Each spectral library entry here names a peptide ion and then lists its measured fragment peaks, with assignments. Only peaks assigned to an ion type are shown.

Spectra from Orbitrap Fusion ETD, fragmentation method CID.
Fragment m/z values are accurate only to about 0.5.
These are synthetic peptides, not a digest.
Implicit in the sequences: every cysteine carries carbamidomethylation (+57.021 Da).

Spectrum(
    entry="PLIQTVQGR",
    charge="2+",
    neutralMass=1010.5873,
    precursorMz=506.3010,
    peak_list={183.14: (310, "a2"), 211.14: (480, "b2"), 232.13: (98, "y2"), 324.24: (206, "b3"), 343.25: (21, "y3-NH3"), 360.20: (162, "y3"), 361.21: (32, "y3 isotope"), 434.36: (38, "b4-H2O"), 442.27: (24, "y4-NH3"), 452.32: (178, "b4"), 453.27: (38, "b4 isotope"), 459.27: (207, "y4"), 460.30: (47, "y4 isotope"), 497.22: (447, "precursor-H2O(2+)"), 553.43: (53, "b5"), 560.34: (469, "y5"), 561.31: (107, "y5 isotope"), 634.45: (47, "b6-H2O"), 652.42: (57, "b6"), 653.34: (26, "b6 isotope"), 670.41: (44, "y6-H2O"), 671.40: (99, "y6-NH3"), 672.38: (30, "y6-NH3 isotope"), 688.43: (766, "y6"), 689.44: (196, "y6 isotope"), 762.47: (26, "b7-H2O"), 780.51: (68, "b7"), 783.49: (29, "y7-H2O"), 801.47: (999, "y7"), 802.45: (302, "y7 isotope"), 914.56: (105, "y8"), 915.61: (28, "y8 isotope")}
)
Certainty: very strong, 99%